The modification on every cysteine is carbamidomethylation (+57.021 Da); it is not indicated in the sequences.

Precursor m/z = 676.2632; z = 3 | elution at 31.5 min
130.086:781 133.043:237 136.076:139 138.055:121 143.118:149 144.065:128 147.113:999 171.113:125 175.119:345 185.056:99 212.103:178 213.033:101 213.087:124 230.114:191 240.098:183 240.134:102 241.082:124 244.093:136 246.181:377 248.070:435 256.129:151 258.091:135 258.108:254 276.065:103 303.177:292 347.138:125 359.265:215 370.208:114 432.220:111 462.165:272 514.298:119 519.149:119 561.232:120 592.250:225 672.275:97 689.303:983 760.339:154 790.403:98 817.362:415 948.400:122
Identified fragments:
133.043 → immonium C(cam)
175.119 → y1
248.070 → b2
303.177 → y2
347.138 → b3
432.220 → y3
462.165 → b4
519.149 → internal-NECD
561.232 → b5
592.250 → y4
672.275 → y5-NH3
689.303 → y5
760.339 → y6
817.362 → y7
948.400 → y8
Sequence: SCVDVNECDMGAPCEQR, probability 0.99
Modified residues: only the fixed ones | Elemental formula: C76H123N25O32S4 | Error: +1.4 ppm | Bonds covered: 12 of 16 | Protein's organism: Equus caballus | Precursor neutral mass: 2025.768 Da | Stretches of unproven order: S1-C2, N6-D9

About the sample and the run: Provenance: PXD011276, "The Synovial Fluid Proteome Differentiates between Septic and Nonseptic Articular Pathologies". The sample was taken from Equus caballus. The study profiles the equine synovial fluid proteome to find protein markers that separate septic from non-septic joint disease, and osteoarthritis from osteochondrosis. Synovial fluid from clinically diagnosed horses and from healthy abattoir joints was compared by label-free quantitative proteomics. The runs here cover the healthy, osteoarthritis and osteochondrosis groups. Experimental condition: material: synovial fluid; health: healthy; collection: post mortem, abattoir; extract: ProteoMiner low-abundance protein enrichment, on-bead tryptic digest. Peptides were generated by digestion with trypsin. MS instrument: Q Exactive.